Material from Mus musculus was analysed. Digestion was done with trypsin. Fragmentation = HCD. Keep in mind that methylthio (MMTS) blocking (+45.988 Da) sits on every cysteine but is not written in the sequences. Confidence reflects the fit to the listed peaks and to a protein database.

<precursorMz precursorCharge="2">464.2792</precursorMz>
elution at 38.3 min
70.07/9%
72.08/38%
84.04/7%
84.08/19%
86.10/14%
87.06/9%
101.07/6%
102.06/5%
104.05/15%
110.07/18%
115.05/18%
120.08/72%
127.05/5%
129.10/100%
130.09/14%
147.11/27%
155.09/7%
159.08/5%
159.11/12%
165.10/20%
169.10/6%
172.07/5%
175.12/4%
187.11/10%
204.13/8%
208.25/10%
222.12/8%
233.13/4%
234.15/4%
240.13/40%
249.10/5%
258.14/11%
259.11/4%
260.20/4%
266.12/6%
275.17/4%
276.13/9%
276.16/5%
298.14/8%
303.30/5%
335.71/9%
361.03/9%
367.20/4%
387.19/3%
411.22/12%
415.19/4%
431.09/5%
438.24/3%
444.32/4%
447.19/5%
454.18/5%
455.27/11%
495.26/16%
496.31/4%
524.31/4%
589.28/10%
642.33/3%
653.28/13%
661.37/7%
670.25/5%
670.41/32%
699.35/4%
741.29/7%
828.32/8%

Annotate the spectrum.
147.11 is y1 +K, 260.20 is y2 +L, 444.32 is y4 +AL, 670.41 is y6 +PE, 335.71 is y6 2+, 258.14 is b2 +EK, 129.10 is y1-H2O, 130.09 is y1-NH3, 240.13 is b2-H2O, 102.06 is a1, 455.27 is parent-H2O 2+, 298.14 is int. PEA, 411.22 is int. PEAL, 524.31 is int. PEALL, 70.07 is imm. P, 84.04 is imm. E-H2O, 84.08 is imm. K-NH3, 86.10 is imm. L/I

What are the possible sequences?
#1 EKPEALLK (confidence 0.90)
Likely also present: GGGGGFGYQK, charge 2, m/z 464.22; its peaks: 115.05 is b2, 172.07 is b3, 275.17 is y2, 438.24 is y3, 495.26 is y4, 642.33 is y5, 699.35 is y6